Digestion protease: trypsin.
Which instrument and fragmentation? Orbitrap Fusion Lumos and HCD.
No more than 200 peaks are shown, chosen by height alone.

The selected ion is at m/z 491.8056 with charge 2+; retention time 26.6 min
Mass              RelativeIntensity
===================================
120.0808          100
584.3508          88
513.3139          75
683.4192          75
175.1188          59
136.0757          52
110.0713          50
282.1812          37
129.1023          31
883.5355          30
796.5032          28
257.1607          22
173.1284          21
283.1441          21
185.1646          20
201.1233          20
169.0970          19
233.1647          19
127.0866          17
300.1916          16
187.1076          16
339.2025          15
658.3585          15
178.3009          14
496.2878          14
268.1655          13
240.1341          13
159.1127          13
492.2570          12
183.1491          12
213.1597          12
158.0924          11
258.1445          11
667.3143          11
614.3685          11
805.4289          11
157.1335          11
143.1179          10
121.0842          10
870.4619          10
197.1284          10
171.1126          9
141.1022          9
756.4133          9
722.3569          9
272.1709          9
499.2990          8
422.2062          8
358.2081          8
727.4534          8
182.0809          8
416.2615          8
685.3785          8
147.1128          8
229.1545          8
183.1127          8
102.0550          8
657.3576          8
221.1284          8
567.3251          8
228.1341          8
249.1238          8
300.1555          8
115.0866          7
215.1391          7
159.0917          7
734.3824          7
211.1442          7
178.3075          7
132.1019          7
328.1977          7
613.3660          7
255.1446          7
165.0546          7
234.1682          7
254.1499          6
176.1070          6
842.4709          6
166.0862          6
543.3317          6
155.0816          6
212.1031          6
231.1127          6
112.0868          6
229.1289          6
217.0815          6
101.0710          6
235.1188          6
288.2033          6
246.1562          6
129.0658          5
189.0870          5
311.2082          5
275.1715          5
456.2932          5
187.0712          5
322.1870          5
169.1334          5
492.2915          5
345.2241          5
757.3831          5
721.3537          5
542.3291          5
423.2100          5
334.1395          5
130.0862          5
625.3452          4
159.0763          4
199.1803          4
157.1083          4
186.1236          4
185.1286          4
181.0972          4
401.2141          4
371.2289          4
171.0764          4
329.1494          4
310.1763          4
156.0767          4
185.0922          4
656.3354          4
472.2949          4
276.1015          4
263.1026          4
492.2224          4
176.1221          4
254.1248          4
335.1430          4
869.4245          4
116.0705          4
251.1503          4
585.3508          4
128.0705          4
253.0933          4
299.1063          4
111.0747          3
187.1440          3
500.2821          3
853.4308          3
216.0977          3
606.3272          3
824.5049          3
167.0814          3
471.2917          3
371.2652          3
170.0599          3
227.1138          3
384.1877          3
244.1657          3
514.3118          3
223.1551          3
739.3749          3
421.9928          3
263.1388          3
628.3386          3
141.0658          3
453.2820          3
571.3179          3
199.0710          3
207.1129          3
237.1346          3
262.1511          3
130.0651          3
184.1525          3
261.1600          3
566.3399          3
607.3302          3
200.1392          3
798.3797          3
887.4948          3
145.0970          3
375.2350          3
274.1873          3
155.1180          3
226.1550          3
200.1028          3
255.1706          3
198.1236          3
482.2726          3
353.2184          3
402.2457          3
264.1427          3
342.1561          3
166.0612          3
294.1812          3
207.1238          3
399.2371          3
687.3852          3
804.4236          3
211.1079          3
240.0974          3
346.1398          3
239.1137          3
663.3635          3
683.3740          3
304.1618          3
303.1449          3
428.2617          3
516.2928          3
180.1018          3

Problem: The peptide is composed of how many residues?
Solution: Residues: 10.

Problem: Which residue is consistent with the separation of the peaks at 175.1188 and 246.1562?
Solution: The observed gap, 71.0374, agrees with the residue mass of alanine (A), 71.0371.

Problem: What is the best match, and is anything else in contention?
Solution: VSLVAPAVAR
Confidence: very high, 99%

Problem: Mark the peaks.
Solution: immonium R-NH3 (112.0868); y1-H2O (157.1083); y1-NH3 (158.0924); a2 (159.1127); b2-H2O (169.0970); y1 (175.1188); y1 isotope (176.1221); b2 (187.1076); y2-NH3 (229.1289); internal APA (240.1341); y2 (246.1562); y5^2+ (257.1607); internal VAP (268.1655); b3-H2O (282.1812); b3 (300.1916); y3-NH3 (328.1977); internal VAPA (339.2025); y3 (345.2241); internal SLVA (371.2289); y4-NH3 (399.2371); y4 (416.2615); y5-NH3 (496.2878); y5 (513.3139); y6-NH3 (567.3251); y6 (584.3508); y6 isotope (585.3508); y7 (683.4192); y8 (796.5032); y9 (883.5355)

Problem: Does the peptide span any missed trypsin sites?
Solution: Missed sites: 0.

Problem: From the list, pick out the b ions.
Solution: b2 and b3.